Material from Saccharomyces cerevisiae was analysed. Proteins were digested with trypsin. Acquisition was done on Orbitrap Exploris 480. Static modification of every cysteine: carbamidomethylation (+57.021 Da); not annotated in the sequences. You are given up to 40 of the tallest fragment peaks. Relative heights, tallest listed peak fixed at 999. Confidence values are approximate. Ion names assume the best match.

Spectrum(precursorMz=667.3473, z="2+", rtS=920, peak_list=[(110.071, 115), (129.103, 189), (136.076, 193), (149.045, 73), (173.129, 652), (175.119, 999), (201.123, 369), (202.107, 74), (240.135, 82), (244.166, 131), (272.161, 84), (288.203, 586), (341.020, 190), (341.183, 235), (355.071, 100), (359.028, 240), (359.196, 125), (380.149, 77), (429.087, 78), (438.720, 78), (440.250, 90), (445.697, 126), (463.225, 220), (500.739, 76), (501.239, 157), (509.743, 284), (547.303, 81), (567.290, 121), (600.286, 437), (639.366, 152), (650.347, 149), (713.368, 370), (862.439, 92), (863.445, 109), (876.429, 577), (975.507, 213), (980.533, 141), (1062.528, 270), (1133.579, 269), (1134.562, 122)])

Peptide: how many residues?
The peptide is 12 residues long.

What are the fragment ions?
[(110.07, "imm H"), (136.08, "imm Y"), (173.13, "a2"), (175.12, "y1"), (201.12, "b2"), (244.17, "a3"), (272.16, "b3"), (341.18, "b4-H2O"), (359.20, "b4"), (438.72, "y7^2+"), (440.25, "b5-H2O"), (463.23, "y4"), (567.29, "y10^2+"), (600.29, "y5"), (713.37, "y6"), (876.43, "y7"), (975.51, "y8"), (1062.53, "y9"), (1133.58, "y10")]

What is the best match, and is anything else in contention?
#1 SLASVYLHSSNR (99%)

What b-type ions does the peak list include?
b2, b3 and b4.

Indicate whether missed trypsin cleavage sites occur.
It has none.

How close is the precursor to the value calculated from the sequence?
We calculate m/z 667.3466, so the error is +1.1 ppm.

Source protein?
Protein SBE22 (SBE22, P38814), residues 436 to 447.